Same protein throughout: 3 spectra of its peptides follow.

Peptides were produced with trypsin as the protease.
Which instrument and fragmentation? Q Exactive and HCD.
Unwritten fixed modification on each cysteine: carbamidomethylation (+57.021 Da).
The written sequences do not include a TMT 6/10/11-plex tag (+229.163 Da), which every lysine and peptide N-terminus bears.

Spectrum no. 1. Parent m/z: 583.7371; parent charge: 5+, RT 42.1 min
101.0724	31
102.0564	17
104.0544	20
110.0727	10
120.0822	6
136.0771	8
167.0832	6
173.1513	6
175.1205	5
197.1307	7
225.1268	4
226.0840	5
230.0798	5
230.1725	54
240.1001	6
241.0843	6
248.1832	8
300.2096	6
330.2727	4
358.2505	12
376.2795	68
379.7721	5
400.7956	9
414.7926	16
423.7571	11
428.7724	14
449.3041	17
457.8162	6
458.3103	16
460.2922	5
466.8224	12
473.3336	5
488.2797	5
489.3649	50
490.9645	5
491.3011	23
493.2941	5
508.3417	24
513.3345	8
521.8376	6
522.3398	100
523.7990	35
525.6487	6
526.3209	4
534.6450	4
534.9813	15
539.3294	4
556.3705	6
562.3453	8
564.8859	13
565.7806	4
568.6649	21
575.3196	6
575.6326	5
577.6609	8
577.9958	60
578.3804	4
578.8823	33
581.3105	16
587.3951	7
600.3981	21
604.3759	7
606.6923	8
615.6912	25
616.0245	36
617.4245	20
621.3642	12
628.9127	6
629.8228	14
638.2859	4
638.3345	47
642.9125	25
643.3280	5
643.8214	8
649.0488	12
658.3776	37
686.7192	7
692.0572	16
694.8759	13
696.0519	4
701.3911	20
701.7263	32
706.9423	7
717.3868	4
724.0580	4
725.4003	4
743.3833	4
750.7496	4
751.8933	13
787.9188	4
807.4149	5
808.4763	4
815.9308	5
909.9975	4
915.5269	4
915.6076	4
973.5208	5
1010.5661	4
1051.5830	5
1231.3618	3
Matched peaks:
y1 +K: 376.28
y3 +GE: 562.35
y5^2 +QR: 423.76
y6^2 +E: 488.28
y7^2 +A: 523.80
y8^2 +D: 581.31
y9^2 +N: 638.33
y10^2 +I: 694.88
y11^2 +N: 751.89
y12^2 +Q: 815.93
b2^2 +KQ: 358.25
b3^2 +I: 414.79
b4 +S: 915.61
b4^2: 458.31
b5^2 +Q: 522.34
b6^2 +I: 578.88
b7^2 +Q: 642.91
b8^2 +Q: 706.94
y9-17^2: 629.82
y11-17^2: 743.38
y12-17^2: 807.41
b4-18^2: 449.30
b5-18^2: 513.33
immonium Q: 101.07
immonium E: 102.06
tag ion: 230.17
Proposed sequence: KQISQIQQNINDAEQRGEK - 99%

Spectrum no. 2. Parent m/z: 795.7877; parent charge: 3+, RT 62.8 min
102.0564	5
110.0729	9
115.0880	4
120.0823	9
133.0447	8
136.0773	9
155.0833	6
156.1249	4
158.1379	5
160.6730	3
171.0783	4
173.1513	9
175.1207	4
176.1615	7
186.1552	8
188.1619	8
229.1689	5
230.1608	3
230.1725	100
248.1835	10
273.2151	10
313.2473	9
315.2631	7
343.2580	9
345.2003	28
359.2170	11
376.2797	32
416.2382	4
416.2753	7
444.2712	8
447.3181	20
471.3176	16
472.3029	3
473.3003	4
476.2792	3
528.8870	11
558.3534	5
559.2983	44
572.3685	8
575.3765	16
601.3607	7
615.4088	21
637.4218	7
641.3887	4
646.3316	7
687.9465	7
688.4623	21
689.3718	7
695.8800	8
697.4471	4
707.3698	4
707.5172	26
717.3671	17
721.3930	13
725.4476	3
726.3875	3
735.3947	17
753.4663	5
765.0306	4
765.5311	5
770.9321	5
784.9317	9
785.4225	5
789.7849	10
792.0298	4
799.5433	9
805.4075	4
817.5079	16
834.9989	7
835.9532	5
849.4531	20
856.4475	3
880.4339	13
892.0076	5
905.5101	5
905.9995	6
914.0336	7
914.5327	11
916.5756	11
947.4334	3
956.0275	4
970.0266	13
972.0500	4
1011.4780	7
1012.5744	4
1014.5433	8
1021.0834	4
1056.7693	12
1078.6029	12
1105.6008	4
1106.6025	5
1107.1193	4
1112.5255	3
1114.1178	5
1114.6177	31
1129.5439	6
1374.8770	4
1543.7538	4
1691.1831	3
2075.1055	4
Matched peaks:
y1 +K: 376.28
y2 +A: 447.32
y3 +Q: 575.38
y4 +L: 688.46
y5 +E: 817.51
y6 +V: 916.58
y7^2 +K: 637.42
y8 +T: 1374.88
y8^2: 687.95
y9^2 +M: 753.47
y10^2 +Y: 835.00
y12^2 +SA: 914.03
y14^2 +VD: 1021.08
b1 +D: 345.20
b2 +V: 444.27
b3 +D: 559.30
b4 +S: 646.33
b5 +A: 717.37
b6 +Y: 880.43
b7 +M: 1011.48
b8 +T: 1112.53
b9^2 +K: 735.39
b10^2 +V: 784.93
b11^2 +E: 849.45
b12^2 +L: 906.00
b13^2 +Q: 970.03
y3-17: 558.35
y14-17^2: 1012.57
b9-18^2: 726.39
a2: 416.28
a5: 689.37
precursor-18^3: 789.78
immonium E: 102.06
immonium Y: 136.08
tag ion: 230.17
y12^2 13C: 914.53
Proposed sequence: DVDSAYMTKVELQAK - 99%

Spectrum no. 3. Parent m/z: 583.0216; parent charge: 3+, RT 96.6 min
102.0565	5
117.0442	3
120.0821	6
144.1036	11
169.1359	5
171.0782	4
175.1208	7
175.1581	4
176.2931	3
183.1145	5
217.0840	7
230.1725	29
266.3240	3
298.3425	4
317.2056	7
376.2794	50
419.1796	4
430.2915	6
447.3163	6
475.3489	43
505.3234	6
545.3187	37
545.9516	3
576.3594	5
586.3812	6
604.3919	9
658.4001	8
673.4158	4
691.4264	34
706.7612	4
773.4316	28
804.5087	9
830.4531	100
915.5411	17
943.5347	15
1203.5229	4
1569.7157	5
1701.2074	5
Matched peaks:
y1 +K: 376.28
y2 +V: 475.35
y3 +E: 604.39
y4 +S: 691.43
y5 +I: 804.51
b1 +S: 317.21
b2 +L: 430.29
b3 +D: 545.32
b4 +L: 658.40
b5 +D: 773.43
b6 +G: 830.45
b7 +I: 943.53
y3-18: 586.38
y4-18: 673.42
a7: 915.54
internal SE: 217.08
immonium E: 102.06
tag ion: 230.17
Proposed sequence: SLDLDGIISEVK - 99%

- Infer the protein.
  Keratin, type II cytoskeletal 1 (Krt1, P04104, Mus musculus).

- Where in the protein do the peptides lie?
  DVDSAYMTKVELQAK (298-312), SLDLDGIISEVK (352-363), KQISQIQQNINDAEQRGEK (425-443).

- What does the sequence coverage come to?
  They account for 46 of the protein's 637 residues (7%).